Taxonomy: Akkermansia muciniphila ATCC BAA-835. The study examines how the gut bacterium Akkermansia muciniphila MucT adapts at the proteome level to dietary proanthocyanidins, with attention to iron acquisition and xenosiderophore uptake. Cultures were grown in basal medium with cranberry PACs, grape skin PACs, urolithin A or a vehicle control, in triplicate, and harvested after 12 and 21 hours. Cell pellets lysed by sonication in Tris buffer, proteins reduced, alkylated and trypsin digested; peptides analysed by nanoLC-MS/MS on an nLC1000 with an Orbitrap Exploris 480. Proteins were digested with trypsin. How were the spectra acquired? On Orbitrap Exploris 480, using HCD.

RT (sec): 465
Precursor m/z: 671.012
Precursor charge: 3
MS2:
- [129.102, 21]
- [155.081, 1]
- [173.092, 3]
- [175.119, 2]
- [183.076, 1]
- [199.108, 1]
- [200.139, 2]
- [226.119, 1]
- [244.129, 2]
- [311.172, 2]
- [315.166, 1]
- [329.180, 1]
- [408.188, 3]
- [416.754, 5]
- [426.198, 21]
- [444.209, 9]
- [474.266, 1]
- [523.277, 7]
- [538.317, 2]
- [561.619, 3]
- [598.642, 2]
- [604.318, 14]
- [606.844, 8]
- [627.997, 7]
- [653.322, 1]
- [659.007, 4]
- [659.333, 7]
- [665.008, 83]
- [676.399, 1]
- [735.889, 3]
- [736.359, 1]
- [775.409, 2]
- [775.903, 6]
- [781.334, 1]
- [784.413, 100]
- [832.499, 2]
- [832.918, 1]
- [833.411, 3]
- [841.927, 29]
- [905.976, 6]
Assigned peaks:
mz,ion
175.119,y1 +R
676.399,y6
832.499,y7 +R
416.754,y7²⁺
474.266,y8²⁺ +D
538.317,y9²⁺ +K
606.844,y10²⁺ +H
735.889,y12²⁺ +EE
784.413,y13²⁺ +P
841.927,y14²⁺ +D
561.619,y14³⁺
905.976,y15²⁺ +K
604.318,y15³⁺
627.997,y16³⁺ +A
329.180,b3 +EAK
444.209,b4 +D
775.409,y13-H2O²⁺
775.903,y13-NH3²⁺
832.918,y14-H2O²⁺
833.411,y14-NH3²⁺
183.076,b2-H2O
311.172,b3-H2O
426.198,b4-H2O
781.334,b7-H2O
173.092,a2
665.008,p-H2O³⁺
200.139,int. AK
244.129,int. KD
315.166,int. AKD
ID: EAKDPEEHKDRTVISTR
Estimated confidence: almost certain, 99%
Modifications: none
Elemental formula: C83H139N27O31
Monoisotopic mass: 2010.0130 Da
Explained intensity: 86%
Backbone bonds with an ion: 11 of 16
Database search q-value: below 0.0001
Protein's organism: Akkermansia muciniphila